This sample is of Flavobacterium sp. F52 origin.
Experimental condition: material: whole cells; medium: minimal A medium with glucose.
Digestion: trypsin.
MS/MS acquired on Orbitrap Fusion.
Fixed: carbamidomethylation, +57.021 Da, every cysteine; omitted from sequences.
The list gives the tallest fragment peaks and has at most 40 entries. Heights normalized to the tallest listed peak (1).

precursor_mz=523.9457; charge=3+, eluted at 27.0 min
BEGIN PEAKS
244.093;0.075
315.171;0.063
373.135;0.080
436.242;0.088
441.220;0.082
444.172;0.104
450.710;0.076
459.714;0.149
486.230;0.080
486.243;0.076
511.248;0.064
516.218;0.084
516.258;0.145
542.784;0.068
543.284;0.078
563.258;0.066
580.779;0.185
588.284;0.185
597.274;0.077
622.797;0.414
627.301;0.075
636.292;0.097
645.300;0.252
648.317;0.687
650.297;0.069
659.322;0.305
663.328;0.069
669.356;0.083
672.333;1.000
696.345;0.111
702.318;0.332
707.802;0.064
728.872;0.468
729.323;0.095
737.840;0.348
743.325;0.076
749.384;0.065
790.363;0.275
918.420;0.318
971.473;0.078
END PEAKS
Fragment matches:
436.242,y4
648.317,y6
971.473,y9
486.243,y9^2
542.784,y10^2
622.797,y11^2
672.333,y12^2
728.872,y13^2
663.328,y12-18^2
543.284,y10^2 M+1
Leading candidate: ILVCISHVPDTTSK
Estimated confidence: 99%
PTMs: only the fixed ones | Precursor error: -5.1 ppm | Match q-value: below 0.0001 | Residues whose order the peaks leave open: S6-V8, P9-D10, T11-K14